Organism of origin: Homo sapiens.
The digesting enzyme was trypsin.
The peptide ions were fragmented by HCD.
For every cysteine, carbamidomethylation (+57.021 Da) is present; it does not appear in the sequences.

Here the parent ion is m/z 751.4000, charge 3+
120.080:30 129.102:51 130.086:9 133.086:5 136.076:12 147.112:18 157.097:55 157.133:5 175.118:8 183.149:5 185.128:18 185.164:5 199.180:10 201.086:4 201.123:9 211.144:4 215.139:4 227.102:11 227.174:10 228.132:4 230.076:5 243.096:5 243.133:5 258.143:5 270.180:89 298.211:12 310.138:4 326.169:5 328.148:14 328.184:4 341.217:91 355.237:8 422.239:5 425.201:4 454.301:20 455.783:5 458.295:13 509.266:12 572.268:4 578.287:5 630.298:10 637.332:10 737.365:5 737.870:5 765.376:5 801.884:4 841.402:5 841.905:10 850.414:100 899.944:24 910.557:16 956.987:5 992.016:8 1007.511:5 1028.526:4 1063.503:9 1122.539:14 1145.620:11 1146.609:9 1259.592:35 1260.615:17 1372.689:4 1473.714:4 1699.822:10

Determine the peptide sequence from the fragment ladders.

Precursor m/z 751.4000 at 3+ works out to 2251.178 Da neutral mass.

y ladder, starting at 19.018 for water plus a proton, read from the C-terminus:
y1 147.112: +128.094 = K
y3 422.239: +275.127 = perhaps F + Q, or K + M(+15.99) (order unknown)
y4 509.266: +87.027 = S
y5 637.332: +128.066 = Q
y6 765.376: +128.044 = Q
y8 1007.511: +242.135 = perhaps E + L/I, or K + N (order unknown)
y9 1122.539: +115.028 = D
y10 1259.592: +137.053 = H
y11 1372.689: +113.097 = L/I
y? 1699.822: +327.133 = a gap that this step does not resolve
Intact peptide (MH+) less the final y ion: 552.36 = a gap that this step does not resolve

Take a proton (1.007) as the start and read the b series from the N-terminus:
b? 157.097: +156.090 = perhaps R, or G + V (order unknown)
b? 270.180: +113.083 = L/I
b? 341.217: +71.037 = A
b? 454.301: +113.084 = L/I

Across the two ladders, b 454.301 to the complement of y 1699.822: 99.07 = V

Result: {156.090}LALV{327.133}LHD{242.135}QQS{275.127}K, incomplete where a mass is shown. L stands for leucine or isoleucine, which have the same mass.

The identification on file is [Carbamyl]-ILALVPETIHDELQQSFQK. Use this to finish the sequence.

Gap 156.090 -> [Carbamyl]-I (156.090)
Gap 327.133 -> PET (327.143)
Gap 242.135 -> EL (242.127)
Gap 275.127 -> FQ (275.127)
Whole peptide: calculated 2251.185 Da, measured 2251.178.

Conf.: almost certain
Interpreted peaks: 147.112 -> y(1); 422.239 -> y(3); 509.266 -> y(4); 637.332 -> y(5); 765.376 -> y(6); 1007.511 -> y(8); 1122.539 -> y(9); 1259.592 -> y(10); 630.298 -> y(10)(2+); 1372.689 -> y(11); 1473.714 -> y(12); 737.365 -> y(12)(2+); 801.884 -> y(13)(2+); 1699.822 -> y(14); 850.414 -> y(14)(2+); 899.944 -> y(15)(2+); 992.016 -> y(17)(2+); 157.097 -> b(1); 270.180 -> b(2); 341.217 -> b(3); 454.301 -> b(4); 130.086 -> y(1)-NH3; 258.143 -> y(2)-NH3; 841.402 -> y(14)-H2O(2+); 841.905 -> y(14)-NH3(2+); 129.102 -> a(1); 157.133 -> LA-CO internal; 185.128 -> LA internal; 215.139 -> TI internal; 227.102 -> PE internal; 243.133 -> EL internal; 298.211 -> LAL internal; 310.138 -> PET-H2O internal; 326.169 -> VPE internal; 328.148 -> PET internal; 578.287 -> PETIH internal; 120.080 -> imm(F); 737.870 -> y(12)(2+) 13C